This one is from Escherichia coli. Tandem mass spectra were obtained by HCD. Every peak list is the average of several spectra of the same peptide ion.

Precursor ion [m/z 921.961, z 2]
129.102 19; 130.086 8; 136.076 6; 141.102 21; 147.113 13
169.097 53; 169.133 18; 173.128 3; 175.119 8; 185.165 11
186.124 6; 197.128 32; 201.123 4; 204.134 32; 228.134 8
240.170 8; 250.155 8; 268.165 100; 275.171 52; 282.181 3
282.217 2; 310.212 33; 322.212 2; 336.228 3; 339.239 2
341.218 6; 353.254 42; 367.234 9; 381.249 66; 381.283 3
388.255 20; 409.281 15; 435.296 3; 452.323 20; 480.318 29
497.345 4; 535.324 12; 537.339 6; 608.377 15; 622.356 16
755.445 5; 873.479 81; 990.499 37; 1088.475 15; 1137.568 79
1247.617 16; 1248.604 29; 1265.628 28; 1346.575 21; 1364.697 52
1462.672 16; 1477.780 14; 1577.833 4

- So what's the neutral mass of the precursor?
  Evaluating 2 × (m/z − 1.00728) gives 1841.907 Da.

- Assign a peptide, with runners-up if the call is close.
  {"APVIVQFS[+79.9663]NGGASFIAGK": "90%", "APVIVQFSNGGAS[+79.9663]FIAGK": "5%"}
Localization is not certain.

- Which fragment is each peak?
  147.113,y1+
204.134,y2+
275.171,y3+
388.255,y4+
535.324,y5+
622.356,y6+
1088.475,y11+
1462.672,y14+
169.097,b2+
268.165,b3+
381.249,b4+
480.318,b5+
608.377,b6+
755.445,b7+
129.102,y1-H2O+
130.086,y1-NH3+
186.124,y2-H2O+
990.499,y11-H3PO4+
1137.568,y12-H3PO4+
1265.628,y13-H3PO4+
1346.575,y13-NH3+
1364.697,y14-H3PO4+
1477.780,y15-H3PO4+
250.155,b3-H2O+
141.102,a2+
240.170,a3+
353.254,a4+
452.323,a5+
169.133,int PV-CO
197.128,int PV
228.134,int VQ
310.212,int PVI
341.218,int IVQ
409.281,int PVIV
537.339,int PVIVQ

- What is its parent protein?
  Fructose-bisphosphate aldolase class 2 (fbaA, P0AB71), residues 55 to 72.

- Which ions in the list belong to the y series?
  y1, y2, y3, y4, y5, y6, y11 and y14.

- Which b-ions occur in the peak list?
  b2, b3, b4, b5, b6 and b7.

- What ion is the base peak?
  It is b3+ at m/z 268.165: the first 3 residues (APV), charge 1+.